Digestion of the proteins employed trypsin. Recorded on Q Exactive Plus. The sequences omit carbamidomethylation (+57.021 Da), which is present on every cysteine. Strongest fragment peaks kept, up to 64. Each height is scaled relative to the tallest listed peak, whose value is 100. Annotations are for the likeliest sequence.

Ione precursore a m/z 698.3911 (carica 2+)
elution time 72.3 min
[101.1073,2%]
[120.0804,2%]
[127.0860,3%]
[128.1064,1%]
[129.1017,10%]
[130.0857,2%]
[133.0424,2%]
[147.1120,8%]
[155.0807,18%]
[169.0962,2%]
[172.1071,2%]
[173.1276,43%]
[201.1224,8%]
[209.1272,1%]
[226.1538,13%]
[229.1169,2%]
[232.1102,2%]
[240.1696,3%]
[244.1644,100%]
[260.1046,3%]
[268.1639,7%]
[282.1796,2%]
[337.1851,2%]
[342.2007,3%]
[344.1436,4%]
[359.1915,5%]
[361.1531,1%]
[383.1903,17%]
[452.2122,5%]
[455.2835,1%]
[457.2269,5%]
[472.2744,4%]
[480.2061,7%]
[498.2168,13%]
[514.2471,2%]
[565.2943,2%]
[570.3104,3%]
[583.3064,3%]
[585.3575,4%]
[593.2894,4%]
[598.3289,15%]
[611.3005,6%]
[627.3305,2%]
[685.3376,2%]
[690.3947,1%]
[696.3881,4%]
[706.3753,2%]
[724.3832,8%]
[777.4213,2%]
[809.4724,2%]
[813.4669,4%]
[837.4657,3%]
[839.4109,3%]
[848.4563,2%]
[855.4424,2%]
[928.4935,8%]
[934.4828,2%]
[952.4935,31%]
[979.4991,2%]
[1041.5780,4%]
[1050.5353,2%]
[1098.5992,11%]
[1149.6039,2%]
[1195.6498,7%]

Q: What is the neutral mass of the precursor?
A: Subtract 1.00728 from the m/z and multiply the result by 2: 1394.768 Da.

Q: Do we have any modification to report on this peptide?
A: No, there is none to report.

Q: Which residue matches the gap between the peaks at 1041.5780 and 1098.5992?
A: The difference is 57.0212, which corresponds to glycine (G), residue mass 57.0215.

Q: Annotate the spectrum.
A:
y1: 147.1120
y2: 244.1644
y3: 359.1915
y4: 472.2744
y5: 585.3575
y7: 813.4669
y8: 928.4935
y9: 1041.5780
y10: 1098.5992
y11: 1195.6498
y11++: 598.3289
b2: 201.1224
b6: 583.3064
y1-H2O: 129.1017
y1-NH3: 130.0857
y2-H2O: 226.1538
b4-H2O: 337.1851
b6-H2O: 565.2943
a2: 173.1276
internal PG-CO: 127.0860
internal PG: 155.0807
internal LD: 229.1169
internal LPG: 268.1639
internal DLL: 342.2007
internal LDD: 344.1436
internal PGLD: 383.1903
internal DLLL: 455.2835
internal LDDL: 457.2269
internal PGLDD: 498.2168
internal PGLDDL: 611.3005
immonium K: 101.1073

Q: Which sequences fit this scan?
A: SLPGLDDLLLDPK (99%)

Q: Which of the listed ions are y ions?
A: y1, y2, y3, y4, y5, y7, y8, y9, y10 and y11.

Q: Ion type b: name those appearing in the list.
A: b2 and b6.

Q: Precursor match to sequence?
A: The calculated value is m/z 698.3901, and the resulting error is +1.4 ppm.